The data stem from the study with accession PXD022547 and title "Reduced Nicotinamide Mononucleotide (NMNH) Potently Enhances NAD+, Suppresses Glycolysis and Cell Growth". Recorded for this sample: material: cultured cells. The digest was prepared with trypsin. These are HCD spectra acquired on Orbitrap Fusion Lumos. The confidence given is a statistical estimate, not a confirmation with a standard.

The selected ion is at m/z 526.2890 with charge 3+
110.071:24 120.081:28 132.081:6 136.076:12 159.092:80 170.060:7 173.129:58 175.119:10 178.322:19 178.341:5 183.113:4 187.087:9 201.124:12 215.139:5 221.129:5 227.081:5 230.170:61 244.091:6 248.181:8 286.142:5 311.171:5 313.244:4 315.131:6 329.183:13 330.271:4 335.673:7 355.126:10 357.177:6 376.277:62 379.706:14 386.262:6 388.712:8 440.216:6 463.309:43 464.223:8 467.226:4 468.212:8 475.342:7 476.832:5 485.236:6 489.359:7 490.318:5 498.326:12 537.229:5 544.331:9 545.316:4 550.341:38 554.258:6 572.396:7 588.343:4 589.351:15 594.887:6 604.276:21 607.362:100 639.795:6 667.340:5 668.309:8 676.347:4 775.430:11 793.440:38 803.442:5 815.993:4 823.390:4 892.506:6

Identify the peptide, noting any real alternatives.
SIQADGLVWGSSK(tmt)
Conf.: 99%

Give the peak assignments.
mz,ion
159.09,immonium W
173.13,a2+
183.11,b2-H2O+
201.12,b2+
230.17,tag ion
244.09,int(ADG)
286.14,int(DGL)
311.17,b3-H2O+
315.13,int(QAD)
329.18,b3+
357.18,int(ADGL)
376.28,y1+
388.71,y5-NH3++
463.31,y2+
550.34,y3+
554.26,b6-H2O+
589.35,y4-H2O+
607.36,y4+
667.34,b7-H2O+
775.43,y5-H2O+
793.44,y5+
892.51,y6+

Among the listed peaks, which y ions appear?
y1, y2, y3, y4, y5 and y6.

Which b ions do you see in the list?
b2 and b3.

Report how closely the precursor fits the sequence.
Since the calculated m/z is 526.2893, the error works out to -0.5 ppm.

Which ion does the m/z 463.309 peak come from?
m/z 463.309 is y2+: the last 2 residues (SK), charge 1+.